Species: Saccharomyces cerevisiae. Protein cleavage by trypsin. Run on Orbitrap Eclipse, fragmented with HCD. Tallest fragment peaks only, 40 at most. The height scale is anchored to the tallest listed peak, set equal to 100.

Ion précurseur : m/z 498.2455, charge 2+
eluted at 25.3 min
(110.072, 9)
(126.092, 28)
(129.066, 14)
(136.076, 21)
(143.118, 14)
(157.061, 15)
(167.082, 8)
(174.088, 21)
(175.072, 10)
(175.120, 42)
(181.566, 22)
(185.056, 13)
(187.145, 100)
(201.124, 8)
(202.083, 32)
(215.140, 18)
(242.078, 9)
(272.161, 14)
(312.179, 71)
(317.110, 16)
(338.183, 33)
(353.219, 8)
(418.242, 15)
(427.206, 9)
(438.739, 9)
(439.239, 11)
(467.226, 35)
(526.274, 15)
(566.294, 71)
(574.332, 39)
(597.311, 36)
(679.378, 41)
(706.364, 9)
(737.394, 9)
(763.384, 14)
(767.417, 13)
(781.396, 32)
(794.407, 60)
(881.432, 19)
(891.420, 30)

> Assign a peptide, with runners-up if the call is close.
  NSDIVEYR (prob. 0.99)

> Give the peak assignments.
175.120 is y(1) | 338.183 is y(2) | 467.226 is y(3) | 566.294 is y(4) | 679.378 is y(5) | 794.407 is y(6) | 881.432 is y(7) | 202.083 is b(2) | 317.110 is b(3) | 185.056 is b(2)-17 | 174.088 is a(2) | 136.076 is immonium Y

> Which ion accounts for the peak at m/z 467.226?
m/z 467.226 is identified as y(3), representing the last 3 residues (EYR), charge 1+.

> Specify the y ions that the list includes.
y1, y2, y3, y4, y5, y6 and y7.